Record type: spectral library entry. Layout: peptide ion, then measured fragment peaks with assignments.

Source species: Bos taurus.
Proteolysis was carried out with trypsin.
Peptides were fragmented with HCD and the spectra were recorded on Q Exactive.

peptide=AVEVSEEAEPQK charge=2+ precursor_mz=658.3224
mz = 143.118 height = 0.15 ion = a2
mz = 147.113 height = 0.05 ion = y1
mz = 169.061 height = 0.03
mz = 171.113 height = 0.13 ion = b2
mz = 181.061 height = 0.03
mz = 187.071 height = 0.05
mz = 187.144 height = 0.04
mz = 201.124 height = 0.04
mz = 217.082 height = 0.20
mz = 221.129 height = 0.03
mz = 224.104 height = 0.03
mz = 226.119 height = 0.09
mz = 242.115 height = 0.04
mz = 244.165 height = 0.05
mz = 245.077 height = 0.29
mz = 249.124 height = 0.05
mz = 252.098 height = 0.05
mz = 270.108 height = 0.20
mz = 288.119 height = 0.28
mz = 300.156 height = 0.12 ion = b3
mz = 303.972 height = 0.03
mz = 331.197 height = 0.03
mz = 337.187 height = 0.06
mz = 345.214 height = 0.04
mz = 354.177 height = 0.04
mz = 355.199 height = 0.11 ion = y3-NH3
mz = 357.250 height = 0.03
mz = 372.225 height = 0.17 ion = y3
mz = 373.208 height = 0.06
mz = 383.193 height = 0.06
mz = 446.225 height = 0.19
mz = 449.231 height = 0.04
mz = 457.239 height = 0.17
mz = 457.742 height = 0.37
mz = 489.266 height = 0.03
mz = 514.287 height = 0.08
mz = 526.730 height = 0.04
mz = 560.301 height = 0.05
mz = 572.305 height = 0.03 ion = y5
mz = 606.257 height = 0.05
mz = 607.259 height = 0.05
mz = 671.330 height = 0.03
mz = 688.371 height = 0.05
mz = 689.368 height = 0.07
mz = 701.348 height = 0.03 ion = y6
mz = 707.303 height = 0.05
mz = 708.301 height = 0.06
mz = 816.420 height = 0.03
mz = 817.427 height = 0.05
mz = 821.344 height = 0.07
mz = 822.348 height = 0.13
mz = 830.395 height = 0.05 ion = y7
mz = 896.462 height = 0.03
mz = 905.373 height = 0.03
mz = 906.376 height = 0.04
mz = 913.475 height = 0.40
mz = 914.477 height = 1.00
mz = 917.424 height = 0.17 ion = y8
mz = 922.398 height = 0.07
mz = 923.402 height = 0.16
mz = 1016.486 height = 0.10 ion = y9
mz = 1027.564 height = 0.05
mz = 1070.467 height = 0.09
mz = 1145.541 height = 0.08 ion = y10
Confidence in the match: 99%

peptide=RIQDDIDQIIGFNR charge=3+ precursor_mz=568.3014
mz = 147.113 height = 0.12
mz = 157.134 height = 0.07
mz = 159.112 height = 0.36
mz = 175.119 height = 0.15 ion = y1
mz = 185.128 height = 0.10
mz = 185.165 height = 0.10
mz = 187.108 height = 0.33
mz = 199.180 height = 0.14
mz = 200.139 height = 0.39
mz = 201.123 height = 0.09
mz = 215.141 height = 0.07
mz = 217.081 height = 0.10
mz = 227.101 height = 0.09
mz = 228.134 height = 0.17
mz = 243.107 height = 0.09
mz = 244.093 height = 0.12 ion = int QD
mz = 300.193 height = 0.14
mz = 303.978 height = 0.23
mz = 311.139 height = 0.11
mz = 314.145 height = 0.08
mz = 322.189 height = 0.09
mz = 325.191 height = 0.10
mz = 356.196 height = 0.11
mz = 412.743 height = 0.11
mz = 419.201 height = 0.07 ion = y3-NH3
mz = 428.711 height = 0.11 ion = b7++
mz = 436.227 height = 0.09 ion = y3
mz = 470.252 height = 0.08
mz = 493.252 height = 0.78 ion = y4
mz = 526.792 height = 0.13
mz = 574.329 height = 0.27
mz = 583.338 height = 0.07
mz = 589.317 height = 0.07
mz = 606.336 height = 1.00 ion = y5
mz = 618.856 height = 0.21
mz = 628.308 height = 0.43 ion = b5
mz = 629.304 height = 0.11
mz = 673.877 height = 0.07
mz = 674.376 height = 0.11
mz = 690.872 height = 0.08
mz = 711.387 height = 0.17
mz = 719.420 height = 0.18 ion = y6
mz = 722.374 height = 0.18
mz = 723.372 height = 0.31 ion = b6-H2O
mz = 731.391 height = 0.08
mz = 739.906 height = 0.20
mz = 741.389 height = 0.27 ion = b6
mz = 751.367 height = 0.07
mz = 758.411 height = 0.14
mz = 779.401 height = 0.15
mz = 801.941 height = 0.08
mz = 824.465 height = 0.12
mz = 835.446 height = 0.07
mz = 836.457 height = 0.21
mz = 838.411 height = 0.11 ion = b7-H2O
mz = 856.422 height = 0.30 ion = b7
mz = 857.411 height = 0.09
mz = 939.499 height = 0.16
mz = 949.543 height = 0.24
mz = 971.518 height = 0.07
mz = 984.475 height = 0.68 ion = b8
mz = 1052.577 height = 0.16
mz = 1069.562 height = 0.08 ion = a9
mz = 1097.556 height = 0.16 ion = b9
Confidence in the match: 99%